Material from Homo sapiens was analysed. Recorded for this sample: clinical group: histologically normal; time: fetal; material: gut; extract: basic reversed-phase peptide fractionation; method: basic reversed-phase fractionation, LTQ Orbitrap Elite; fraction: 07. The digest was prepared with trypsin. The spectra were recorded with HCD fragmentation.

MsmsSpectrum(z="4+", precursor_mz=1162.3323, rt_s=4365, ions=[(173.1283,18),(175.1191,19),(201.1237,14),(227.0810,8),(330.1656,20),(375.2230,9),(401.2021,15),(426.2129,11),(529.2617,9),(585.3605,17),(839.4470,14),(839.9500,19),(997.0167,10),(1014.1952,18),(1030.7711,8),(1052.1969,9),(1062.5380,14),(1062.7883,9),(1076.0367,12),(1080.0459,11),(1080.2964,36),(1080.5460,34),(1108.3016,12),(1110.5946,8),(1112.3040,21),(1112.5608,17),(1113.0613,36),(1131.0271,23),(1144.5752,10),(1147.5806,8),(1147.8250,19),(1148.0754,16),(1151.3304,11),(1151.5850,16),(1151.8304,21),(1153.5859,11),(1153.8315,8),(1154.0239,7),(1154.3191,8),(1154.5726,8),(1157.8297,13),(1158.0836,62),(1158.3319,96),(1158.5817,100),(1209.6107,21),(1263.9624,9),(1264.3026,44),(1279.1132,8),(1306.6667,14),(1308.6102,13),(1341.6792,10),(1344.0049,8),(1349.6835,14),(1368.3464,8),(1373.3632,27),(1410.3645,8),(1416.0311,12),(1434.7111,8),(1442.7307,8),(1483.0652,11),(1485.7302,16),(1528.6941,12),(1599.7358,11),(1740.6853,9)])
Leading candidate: SLEAQAEKYSQKEDRYEEEIKVLSDKLKEAETRAEFAER
Est. probability: 90%
Elemental formula: C200H321N55O72; Calculated mass: 4645.3148 Da; Bond coverage: 14 of 38; Organism: Homo sapiens; Order not fixed by the main ion series: S1-L2, S10-E13, D14-I20, K21-V22, L23-D25, K26-K28, E29-E38
Fragment ions: a2 173.1283, y1 175.1191, b2 201.1237, b3 330.1656, b4 401.2021, b5 529.2617, y14²⁺ 839.4470, y14²⁺ M+1 839.9500, y17²⁺ 997.0167, y26³⁺ 1052.1969, y36⁴⁺ 1080.0459, y36⁴⁺ M+1 1080.2964, y36⁴⁺ M+2 1080.5460, y19²⁺ 1110.5946, y37⁴⁺ 1112.3040, y37⁴⁺ M+1 1112.5608, precursor-H2O⁴⁺ 1157.8297, precursor-NH3⁴⁺ 1158.0836, precursor-NH3⁴⁺ M+1 1158.3319, precursor-NH3⁴⁺ M+2 1158.5817, y30³⁺ 1209.6107, y31³⁺ 1263.9624, y32³⁺ 1306.6667, y11 1308.6102, y33³⁺ 1349.6835, y34³⁺ 1373.3632, y35³⁺ 1416.0311